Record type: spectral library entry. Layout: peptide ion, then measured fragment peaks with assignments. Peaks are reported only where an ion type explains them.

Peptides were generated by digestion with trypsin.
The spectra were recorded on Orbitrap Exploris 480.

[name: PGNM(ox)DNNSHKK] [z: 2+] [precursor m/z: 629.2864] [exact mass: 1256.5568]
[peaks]
110.071 43 = immonium H
127.086 38 = a2
129.102 97 = y1-H2O
130.086 14 = y1-NH3
147.113 36 = y1
155.081 52 = b2
257.197 12 = y2-H2O
266.161 22 = int HK
269.124 39 = b3
275.208 46 = y2
412.266 19 = y3
416.158 10 = b4
467.191 17 = b5-CH4SO
499.297 10 = y4
520.251 13 = y9-CH4SO²⁺
531.188 16 = b5
543.735 8 = y9-NH3²⁺
547.229 10 = b10-H2O²⁺
547.727 12 = b10-NH3²⁺
548.762 18 = y10-CH4SO²⁺
552.249 13 = y9²⁺
556.233 57 = b10²⁺
572.244 7 = y10-NH3²⁺
580.762 27 = y10²⁺
597.286 100 = prec-CH4SO²⁺
613.339 10 = y5
620.286 15 = prec-H2O²⁺
620.773 33 = prec-NH3²⁺
727.384 38 = y6
842.418 25 = y7
919.364 12 = b9-CH4SO
925.453 16 = y8-CH4SO
955.367 8 = a9
983.372 14 = b9
989.456 12 = y8
1039.487 13 = y9-CH4SO
1103.480 9 = y9
1143.492 8 = y10-NH3
1160.521 24 = y10
Confidence: almost certain

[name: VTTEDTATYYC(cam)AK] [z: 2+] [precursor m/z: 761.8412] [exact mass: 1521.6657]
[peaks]
102.055 19 = immonium E
129.102 81 = y1-H2O
130.087 36 = y1-NH3
133.043 20 = immonium C(cam)
136.076 22 = immonium Y
147.113 41 = y1
173.128 81 = a2
183.112 38 = b2-H2O
201.124 48 = b2
218.150 22 = y2
284.161 35 = b3-H2O
328.116 19 = int TED-H2O
346.125 35 = int TED
378.180 84 = y3
403.185 23 = y6²⁺
541.242 74 = y4
704.305 57 = y5
805.356 89 = y6
876.385 57 = y7
977.436 48 = y8
1074.448 20 = y9-H2O
1092.472 100 = y9
1221.513 43 = y10
1322.556 50 = y11
Confidence: almost certain